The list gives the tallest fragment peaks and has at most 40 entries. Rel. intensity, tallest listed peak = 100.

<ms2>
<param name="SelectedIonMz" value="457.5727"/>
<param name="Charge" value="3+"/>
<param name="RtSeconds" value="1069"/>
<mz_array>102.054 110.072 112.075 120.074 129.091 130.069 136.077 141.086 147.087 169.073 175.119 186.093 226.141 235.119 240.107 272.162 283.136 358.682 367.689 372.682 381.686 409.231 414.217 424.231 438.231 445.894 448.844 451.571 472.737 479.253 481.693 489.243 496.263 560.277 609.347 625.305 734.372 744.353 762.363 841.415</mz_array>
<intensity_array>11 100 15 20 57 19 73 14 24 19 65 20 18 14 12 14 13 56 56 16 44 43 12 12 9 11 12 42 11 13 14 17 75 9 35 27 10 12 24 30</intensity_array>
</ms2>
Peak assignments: 175.119 y1, 409.231 y3, 496.263 y4, 609.347 y5, 479.253 y9(2+), 625.305 b6, 762.363 b7, 381.686 b7(2+), 438.231 b8(2+), 744.353 b7-18, 372.682 b7-18(2+), 472.737 b9-18(2+), 102.054 a1, 734.372 a7, 451.571 precursor-18(3+), 235.119 int PH, 110.072 immonium H
Candidates, best first:
1) EQRPGGHLSPHR [99%]
Modifications: none
Molecular formula: C57H91N23O17
Calculated monoisotopic mass: 1369.6963 Da
Mass error: -0.0 ppm
Matched intensity: 50%
Backbone bonds with an ion: 6 of 11
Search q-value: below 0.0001
From protein: Mitogen-activated protein kinase kinase kinase kinase (LOC107055388, A0A8V0Y9Q1)
Location: 583-594
Protein's organism: Gallus gallus
Observed mass: 1369.696 Da
Order not shown by the fragments: E1-R3, P4-G6, P10-H11

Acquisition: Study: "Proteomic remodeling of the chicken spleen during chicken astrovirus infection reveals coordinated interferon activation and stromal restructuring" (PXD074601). The specimen is from Gallus gallus. Sample conditions: strain: specific-pathogen-free White Leghorn; material: spleen; time: 4 days post-infection. The enzyme used for digestion was trypsin. What were the spectra measured on? Q Exactive.